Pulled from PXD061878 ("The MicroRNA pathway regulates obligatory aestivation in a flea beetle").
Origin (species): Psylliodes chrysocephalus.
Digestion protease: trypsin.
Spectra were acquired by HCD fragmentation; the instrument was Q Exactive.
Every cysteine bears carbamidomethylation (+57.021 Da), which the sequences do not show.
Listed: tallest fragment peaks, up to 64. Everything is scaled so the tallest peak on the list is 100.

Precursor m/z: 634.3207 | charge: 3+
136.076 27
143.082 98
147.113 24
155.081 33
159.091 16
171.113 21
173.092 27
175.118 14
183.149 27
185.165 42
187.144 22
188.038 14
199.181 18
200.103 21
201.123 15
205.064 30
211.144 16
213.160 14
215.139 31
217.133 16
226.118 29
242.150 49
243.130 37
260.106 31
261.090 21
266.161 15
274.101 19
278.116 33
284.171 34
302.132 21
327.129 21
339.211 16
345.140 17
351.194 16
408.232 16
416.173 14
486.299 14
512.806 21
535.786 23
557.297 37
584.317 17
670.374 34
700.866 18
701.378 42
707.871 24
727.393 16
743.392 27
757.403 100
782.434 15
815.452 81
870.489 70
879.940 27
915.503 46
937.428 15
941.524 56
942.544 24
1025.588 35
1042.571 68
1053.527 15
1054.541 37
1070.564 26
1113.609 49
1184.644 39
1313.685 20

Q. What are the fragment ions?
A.
m/z 147.113: y1 +K
m/z 284.171: y2 +H
m/z 670.374: y5 +ICL
m/z 757.403: y6 +S
m/z 870.489: y7 +L
m/z 941.524: y8 +A
m/z 1042.571: y9 +T
m/z 1113.609: y10 +A
m/z 1184.644: y11 +A
m/z 1313.685: y12 +E
m/z 707.871: y13^2+ +T
m/z 743.392: y14^2+ +A
m/z 879.940: y17^2+ +GN(+0.98)T
m/z 143.082: b2 +AA
m/z 200.103: b3 +G
m/z 416.173: b5 +N(+0.98)T
m/z 266.161: y2-18
m/z 584.317: y11-17^2+
m/z 274.101: internal GN(+0.98)T
m/z 345.140: internal AGN(+0.98)T

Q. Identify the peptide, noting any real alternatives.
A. AAGN(+0.98)TATEAATALSICLHK 95%

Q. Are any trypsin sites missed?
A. Zero.

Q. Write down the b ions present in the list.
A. b2, b3 and b5.

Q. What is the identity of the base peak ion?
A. Peak m/z 757.403 -> y6: the last 6 residues (SICLHK), charge 1+.